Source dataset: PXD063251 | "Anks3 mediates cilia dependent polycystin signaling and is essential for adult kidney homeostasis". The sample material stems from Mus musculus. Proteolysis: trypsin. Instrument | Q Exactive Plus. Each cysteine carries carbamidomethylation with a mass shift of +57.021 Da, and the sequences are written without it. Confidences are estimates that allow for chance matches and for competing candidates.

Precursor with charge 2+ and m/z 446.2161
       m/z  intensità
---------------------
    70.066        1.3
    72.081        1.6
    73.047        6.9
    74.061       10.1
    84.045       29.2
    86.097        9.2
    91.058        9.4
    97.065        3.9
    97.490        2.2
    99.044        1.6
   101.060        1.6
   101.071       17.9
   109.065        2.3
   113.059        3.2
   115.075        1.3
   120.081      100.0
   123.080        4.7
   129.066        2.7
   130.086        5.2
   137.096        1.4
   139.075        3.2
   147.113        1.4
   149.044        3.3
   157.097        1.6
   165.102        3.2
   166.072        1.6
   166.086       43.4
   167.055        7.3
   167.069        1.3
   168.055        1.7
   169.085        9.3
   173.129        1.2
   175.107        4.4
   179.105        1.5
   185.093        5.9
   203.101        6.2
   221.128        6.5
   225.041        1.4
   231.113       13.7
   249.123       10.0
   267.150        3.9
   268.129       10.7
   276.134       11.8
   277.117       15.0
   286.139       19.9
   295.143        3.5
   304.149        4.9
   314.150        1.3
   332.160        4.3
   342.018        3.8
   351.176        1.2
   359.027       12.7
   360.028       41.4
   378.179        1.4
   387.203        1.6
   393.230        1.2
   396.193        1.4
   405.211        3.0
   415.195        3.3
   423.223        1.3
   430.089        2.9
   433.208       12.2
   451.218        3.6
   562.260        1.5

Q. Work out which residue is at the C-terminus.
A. Phenylalanine (F)

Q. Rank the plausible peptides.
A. TTTFFQF - 85%

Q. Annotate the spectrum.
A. y1+ (166.09), b2+ (203.10), b3+ (304.15), b4+ (451.22), y2-H2O+ (276.13), y2-NH3+ (277.12), b2-H2O+ (185.09), b3-H2O+ (286.14), b4-H2O+ (433.21), a1+ (74.06), a2+ (175.11), a4+ (423.22), TF-CO internal (221.13), TF-H2O internal (231.11), TF internal (249.12), FF-CO internal (267.15), FF internal (295.14), TFF-H2O internal (378.18), TFF internal (396.19), imm(Q-NH3) (84.05), imm(Q) (101.07), imm(F) (120.08)

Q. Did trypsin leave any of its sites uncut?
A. No.

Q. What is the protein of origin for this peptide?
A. ATP-dependent RNA helicase DDX18 (Ddx18, Q8K363), residues 455 to 461.